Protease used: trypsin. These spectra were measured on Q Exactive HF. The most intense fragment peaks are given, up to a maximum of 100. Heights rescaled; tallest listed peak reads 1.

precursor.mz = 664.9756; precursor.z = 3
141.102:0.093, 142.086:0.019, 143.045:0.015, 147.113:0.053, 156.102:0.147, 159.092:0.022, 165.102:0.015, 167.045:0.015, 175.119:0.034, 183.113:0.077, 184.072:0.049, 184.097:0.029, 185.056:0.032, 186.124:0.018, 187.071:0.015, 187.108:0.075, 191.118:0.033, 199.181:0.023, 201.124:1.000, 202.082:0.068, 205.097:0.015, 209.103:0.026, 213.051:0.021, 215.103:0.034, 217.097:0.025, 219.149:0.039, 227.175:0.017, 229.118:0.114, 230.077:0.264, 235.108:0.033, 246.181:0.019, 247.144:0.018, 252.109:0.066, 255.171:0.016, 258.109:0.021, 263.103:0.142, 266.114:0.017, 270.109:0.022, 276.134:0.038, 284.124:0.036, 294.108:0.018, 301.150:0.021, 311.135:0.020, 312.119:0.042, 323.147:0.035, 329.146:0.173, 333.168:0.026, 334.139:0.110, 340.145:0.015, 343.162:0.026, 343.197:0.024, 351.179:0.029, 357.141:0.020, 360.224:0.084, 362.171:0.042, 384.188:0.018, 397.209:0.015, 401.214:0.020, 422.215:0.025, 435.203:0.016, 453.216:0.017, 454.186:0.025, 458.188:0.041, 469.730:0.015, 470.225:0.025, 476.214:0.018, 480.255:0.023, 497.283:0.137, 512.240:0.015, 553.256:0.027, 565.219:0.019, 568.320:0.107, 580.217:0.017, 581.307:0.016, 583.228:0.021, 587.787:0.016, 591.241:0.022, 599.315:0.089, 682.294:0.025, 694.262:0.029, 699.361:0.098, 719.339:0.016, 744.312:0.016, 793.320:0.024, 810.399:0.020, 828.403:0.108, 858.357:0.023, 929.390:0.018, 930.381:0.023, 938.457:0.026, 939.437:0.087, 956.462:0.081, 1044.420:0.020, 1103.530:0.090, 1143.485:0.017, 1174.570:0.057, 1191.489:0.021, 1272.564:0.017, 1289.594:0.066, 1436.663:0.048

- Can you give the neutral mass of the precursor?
  1991.905 Da, obtained as 3 × (m/z − 1.00728).

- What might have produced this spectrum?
  DINDVFDAFQEMAHNVK (near certain)

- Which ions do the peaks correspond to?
  y1 147.113, y2 246.181, y3 360.224, y4 497.283, y5 568.320, y6 699.361, y7 828.403, y8 956.462, y9 1103.530, y10 1174.570, y10++ 587.787, y11 1289.594, y12 1436.663, y16++ 939.437, b2 229.118, b3 343.162, b4 458.188, y3-NH3 343.197, y4-NH3 480.255, y7-H2O 810.399, y8-H2O 938.457, y8-H2O++ 469.730, y8-NH3++ 470.225, y11-NH3 1272.564, a2 201.124, internal DA 187.071, internal DV-CO 187.108, internal ND-CO 202.082, internal AH 209.103, internal DV 215.103, internal VF-CO 219.149, internal ND 230.077, internal FD-CO 235.108, internal VF 247.144, internal HN 252.109, internal QE 258.109, internal FD 263.103, internal FQ 276.134, internal AHN 323.147, internal NDV 329.146, internal FDA 334.139, internal MAH 340.145, internal HNV 351.179, internal DVF 362.171, internal AHNV 422.215, internal MAHN 454.186, internal NDVF 476.214

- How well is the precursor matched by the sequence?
  Since the calculated m/z is 664.9755, the error works out to +0.1 ppm.